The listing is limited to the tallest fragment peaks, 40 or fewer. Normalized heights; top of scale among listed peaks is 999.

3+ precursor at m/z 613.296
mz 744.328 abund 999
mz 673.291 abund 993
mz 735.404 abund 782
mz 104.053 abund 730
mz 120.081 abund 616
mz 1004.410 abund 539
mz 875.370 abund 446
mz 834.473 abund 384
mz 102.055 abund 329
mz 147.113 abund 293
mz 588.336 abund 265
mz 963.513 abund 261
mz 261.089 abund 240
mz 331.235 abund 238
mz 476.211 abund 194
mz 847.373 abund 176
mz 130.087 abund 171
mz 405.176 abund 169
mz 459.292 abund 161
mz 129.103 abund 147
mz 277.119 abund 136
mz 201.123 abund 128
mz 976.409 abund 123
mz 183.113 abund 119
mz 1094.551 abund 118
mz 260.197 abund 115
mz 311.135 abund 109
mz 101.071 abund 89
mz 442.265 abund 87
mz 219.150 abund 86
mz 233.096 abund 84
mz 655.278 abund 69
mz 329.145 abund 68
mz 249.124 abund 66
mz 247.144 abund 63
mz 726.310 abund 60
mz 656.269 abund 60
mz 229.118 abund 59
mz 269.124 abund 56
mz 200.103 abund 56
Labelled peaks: y1 at 147.11; y2 at 260.20; y3 at 331.24; y4 at 459.29; y5 at 588.34; y6 at 735.40; y7 at 834.47; y8 at 963.51; y9 at 1094.55; b6 at 673.29; b7 at 744.33; b8 at 875.37; b9 at 1004.41; y1-H2O at 129.10; y1-NH3 at 130.09; y4-NH3 at 442.27; b2-NH3 at 269.12; b6-H2O at 655.28; b6-NH3 at 656.27; b7-H2O at 726.31; a1 at 102.06; a8 at 847.37; a9 at 976.41; internal QA at 200.10; internal EV-CO at 201.12; internal VF-CO at 219.15; internal EV at 229.12; internal ME-CO at 233.10; internal VF at 247.14; internal FE-CO at 249.12; internal ME at 261.09; internal FE at 277.12; internal EQA-H2O at 311.14; internal EQA at 329.15; internal FEQ at 405.18; internal FEQA at 476.21; imm Q at 101.07; imm M at 104.05; imm F at 120.08
Top candidate: ERTGNDAMEVFEQALK
Match confidence: almost certain
PTMs: none; Theoretical neutral mass: 1836.8676 Da; Share of listed intensity explained: 99%; Cleavages seen: 10 of 15; Observed mass: 1836.866 Da

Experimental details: Sampled organism(s): Bacillus subtilis subsp. subtilis str. 168. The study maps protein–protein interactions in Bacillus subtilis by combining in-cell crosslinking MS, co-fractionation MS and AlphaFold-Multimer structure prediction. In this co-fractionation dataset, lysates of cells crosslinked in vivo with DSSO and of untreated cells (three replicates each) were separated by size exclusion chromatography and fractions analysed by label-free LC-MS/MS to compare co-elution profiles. The sample: strain: 168. Digested with trypsin. Instrument | Q Exactive.